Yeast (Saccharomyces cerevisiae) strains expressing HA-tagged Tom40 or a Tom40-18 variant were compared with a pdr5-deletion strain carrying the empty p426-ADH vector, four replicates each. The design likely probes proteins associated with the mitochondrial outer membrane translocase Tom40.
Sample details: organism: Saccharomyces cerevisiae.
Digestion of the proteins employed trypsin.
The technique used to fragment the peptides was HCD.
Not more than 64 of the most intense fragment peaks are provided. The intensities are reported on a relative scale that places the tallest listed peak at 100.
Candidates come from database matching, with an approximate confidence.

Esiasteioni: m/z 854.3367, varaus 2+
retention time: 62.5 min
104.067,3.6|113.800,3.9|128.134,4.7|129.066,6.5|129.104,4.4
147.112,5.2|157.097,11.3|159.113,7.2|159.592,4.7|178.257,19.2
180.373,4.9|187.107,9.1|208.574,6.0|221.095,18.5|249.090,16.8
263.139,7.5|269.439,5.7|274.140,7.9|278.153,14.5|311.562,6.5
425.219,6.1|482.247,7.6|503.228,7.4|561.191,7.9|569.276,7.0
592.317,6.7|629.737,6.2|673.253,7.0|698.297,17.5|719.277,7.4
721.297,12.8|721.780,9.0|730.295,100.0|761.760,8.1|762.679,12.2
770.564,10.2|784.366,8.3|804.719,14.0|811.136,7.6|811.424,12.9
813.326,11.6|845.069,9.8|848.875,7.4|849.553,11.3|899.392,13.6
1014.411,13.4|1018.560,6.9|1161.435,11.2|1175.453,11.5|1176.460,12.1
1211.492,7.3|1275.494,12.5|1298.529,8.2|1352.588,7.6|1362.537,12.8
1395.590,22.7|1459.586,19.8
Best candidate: M(ox)TPSNM(ox)DDNTSGFMK (confident, 99%)
Elemental formula: C67H106N18O28S3
Precursor mass error: +0.1 ppm
Backbone bonds with an ion: 11 of 14
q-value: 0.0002
Precursor neutral mass: 1706.659 Da
Order taken from the database: M1-T2, N5-M6, N9-T10
Ion assignments: y1 at 147.112, y2 at 278.153, y3 at 425.219, y4 at 482.247, y5 at 569.276, y7 at 784.366, y8 at 899.392, y9 at 1014.411, y11 at 1275.494, y12 at 1362.537, y13 at 1459.586, y13²⁺ at 730.295, b2 at 249.090, y1-H2O at 129.104, y11-CH4SO at 1211.492, y11-NH3²⁺ at 629.737, y12-CH4SO at 1298.529, y12-NH3²⁺ at 673.253, y13-CH4SO at 1395.590, y13-CH4SO²⁺ at 698.297, y13-H2O²⁺ at 721.297, y13-NH3²⁺ at 721.780, a2 at 221.095